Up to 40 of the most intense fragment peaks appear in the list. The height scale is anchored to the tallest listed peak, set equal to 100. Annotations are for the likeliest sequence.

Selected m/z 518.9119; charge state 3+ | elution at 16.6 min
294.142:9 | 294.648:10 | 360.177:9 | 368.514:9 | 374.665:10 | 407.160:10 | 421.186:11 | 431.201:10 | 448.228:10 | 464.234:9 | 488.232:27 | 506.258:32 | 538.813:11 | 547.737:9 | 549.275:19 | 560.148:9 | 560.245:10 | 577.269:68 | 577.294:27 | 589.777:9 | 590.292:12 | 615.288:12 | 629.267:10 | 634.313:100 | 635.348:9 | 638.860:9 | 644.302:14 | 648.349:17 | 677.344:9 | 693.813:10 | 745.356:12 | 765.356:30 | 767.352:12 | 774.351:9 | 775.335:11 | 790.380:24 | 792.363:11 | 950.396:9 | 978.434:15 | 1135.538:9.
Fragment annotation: 506.26 = y4, 577.29 = y5, 634.31 = y6, 765.36 = y7, 448.23 = b3, 577.27 = b4, 790.38 = b6, 978.43 = b8, 589.78 = b10^2, 374.67 = y7-NH3^2, 431.20 = b3-NH3, 560.25 = b4-NH3, 549.28 = a4
Likeliest peptide: YRQEVNMGAETTR
Confidence: almost certain
Modifications: none; Elemental formula: C63H103N21O23S; Monoisotopic mass: 1553.7256 Da; Precursor mass error: -7.6 ppm; Explained intensity: 55%; Precursor neutral mass: 1553.714 Da

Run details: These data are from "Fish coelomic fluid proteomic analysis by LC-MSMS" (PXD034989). The proteins underwent trypsin digestion. MS/MS acquired on timsTOF Pro.